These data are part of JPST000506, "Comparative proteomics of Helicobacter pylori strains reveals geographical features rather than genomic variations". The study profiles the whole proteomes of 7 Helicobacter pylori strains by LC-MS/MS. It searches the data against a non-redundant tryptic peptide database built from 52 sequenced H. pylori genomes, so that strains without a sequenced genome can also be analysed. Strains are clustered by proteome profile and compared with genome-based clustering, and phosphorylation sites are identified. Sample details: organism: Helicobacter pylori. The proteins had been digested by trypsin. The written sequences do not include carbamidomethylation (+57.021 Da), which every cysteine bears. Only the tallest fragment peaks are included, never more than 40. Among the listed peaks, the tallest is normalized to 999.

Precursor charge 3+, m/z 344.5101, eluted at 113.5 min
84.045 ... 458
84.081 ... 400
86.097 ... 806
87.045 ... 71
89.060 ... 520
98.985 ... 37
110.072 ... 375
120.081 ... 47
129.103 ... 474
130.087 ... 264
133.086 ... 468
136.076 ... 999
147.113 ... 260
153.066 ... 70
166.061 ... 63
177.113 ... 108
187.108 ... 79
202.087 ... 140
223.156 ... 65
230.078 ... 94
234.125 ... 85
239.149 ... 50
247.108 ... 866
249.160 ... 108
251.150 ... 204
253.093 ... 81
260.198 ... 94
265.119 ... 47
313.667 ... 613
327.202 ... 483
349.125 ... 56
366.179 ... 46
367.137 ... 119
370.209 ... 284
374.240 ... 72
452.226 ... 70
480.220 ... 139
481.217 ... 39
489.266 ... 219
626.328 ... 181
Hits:
  EYLHDNIK (0.99)
Calculated monoisotopic mass: 1030.5084 Da; Error: +0.1 ppm; Share of listed intensity explained: 65%; Backbone bonds with an ion: 6 of 7; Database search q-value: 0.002; Species: Helicobacter pylori; Order taken from the database: E1-Y2
Fragment ions:
mz,ion
84.045,imm E-18
84.081,imm K-17
86.097,imm L/I
110.072,imm H
129.103,y1-18
130.087,y1-17
136.076,imm Y
147.113,y1
223.156,int LH-28
230.078,int DN
251.150,int LH
253.093,int HD
260.198,y2
265.119,a2
313.667,y5^2
366.179,int LHD
367.137,int HDN
370.209,y6^2
374.240,y3
480.220,int LHDN
489.266,y4
626.328,y5